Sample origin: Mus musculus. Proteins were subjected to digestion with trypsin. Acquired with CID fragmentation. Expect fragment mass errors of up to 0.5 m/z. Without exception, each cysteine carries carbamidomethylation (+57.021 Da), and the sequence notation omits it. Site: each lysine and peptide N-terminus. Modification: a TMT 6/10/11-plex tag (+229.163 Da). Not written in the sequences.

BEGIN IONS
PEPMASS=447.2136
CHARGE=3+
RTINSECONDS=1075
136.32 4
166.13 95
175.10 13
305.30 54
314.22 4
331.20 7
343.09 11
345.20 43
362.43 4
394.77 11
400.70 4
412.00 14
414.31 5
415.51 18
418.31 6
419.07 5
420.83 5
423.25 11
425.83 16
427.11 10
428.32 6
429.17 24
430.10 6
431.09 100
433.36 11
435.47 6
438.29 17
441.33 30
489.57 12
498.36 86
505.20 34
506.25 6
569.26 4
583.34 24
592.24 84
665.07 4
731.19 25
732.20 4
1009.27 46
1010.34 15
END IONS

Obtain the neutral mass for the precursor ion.
It comes to 1338.619 Da, via (m/z − 1.00728) × 3.

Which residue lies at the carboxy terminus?
Arginine, i.e. R.

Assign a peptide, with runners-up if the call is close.
DCPEYDRR
Est. probability: 99%

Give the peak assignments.
y_2++ 166.13 | y_7++ 498.36 | y_4-NH3 592.24 | y_4++ 305.30 | b_6 1009.27 | b_1 345.20 | b_2 or b_6++ 505.20 | precursor-H2O+++ 441.33 | b_4 731.19 | y_3-NH3 429.17 | b_7++ 583.34 | b_6 iso1 1010.34 | y_1 175.10 | y_2 331.20 | y_3-NH3 iso1 430.10 | y_6++ 418.31 | b_4 iso1 732.20 | y_2-NH3 314.22

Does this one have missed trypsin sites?
The sequence shows 1: after R7.

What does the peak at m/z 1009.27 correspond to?
That's b_6 at m/z 1009.27, in other words the first 6 residues (DCPEYD), charge 1+.